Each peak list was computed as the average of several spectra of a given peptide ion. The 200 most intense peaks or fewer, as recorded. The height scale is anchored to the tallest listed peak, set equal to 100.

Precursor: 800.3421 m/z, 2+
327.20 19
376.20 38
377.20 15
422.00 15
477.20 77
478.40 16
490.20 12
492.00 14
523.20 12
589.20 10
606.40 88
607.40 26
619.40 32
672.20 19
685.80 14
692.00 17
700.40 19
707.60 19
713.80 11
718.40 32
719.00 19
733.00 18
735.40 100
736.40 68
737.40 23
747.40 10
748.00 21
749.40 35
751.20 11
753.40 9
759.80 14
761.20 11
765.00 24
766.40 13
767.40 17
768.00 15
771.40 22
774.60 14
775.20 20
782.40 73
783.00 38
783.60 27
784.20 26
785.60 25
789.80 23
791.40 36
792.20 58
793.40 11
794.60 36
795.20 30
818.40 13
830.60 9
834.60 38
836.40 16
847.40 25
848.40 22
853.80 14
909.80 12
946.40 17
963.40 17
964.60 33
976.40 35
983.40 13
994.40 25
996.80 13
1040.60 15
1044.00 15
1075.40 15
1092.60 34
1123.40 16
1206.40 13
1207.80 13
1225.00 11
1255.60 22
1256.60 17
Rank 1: ESQYEEVEETSNR
Chance of being right: 0.99
Modified residues: none; Calculated monoisotopic mass: 1598.6696 Da; Bond coverage: 8 of 12; Order not shown by the fragments: E1-Q3, S11-R13
Labelled peaks: 327.20: b3-18, 376.20: y3, 477.20: y4, 478.40: y4 13C, 490.20: b4-18, 606.40: y5, 607.40: y5 13C, 619.40: b5-18 or y10-18^2+, 735.40: y6, 766.40: b6, 791.40: parent-18^2+, 792.20: parent-17^2+, 834.60: y7, 847.40: b7-18, 963.40: y8, 976.40: b8-18, 994.40: b8, 1092.60: y9, 1123.40: b9, 1255.60: y10, 1256.60: y10 13C

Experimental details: The sample analysed here came from Danio rerio. These are CID spectra. Fragments were measured at unit resolution, so match them within 0.5 m/z.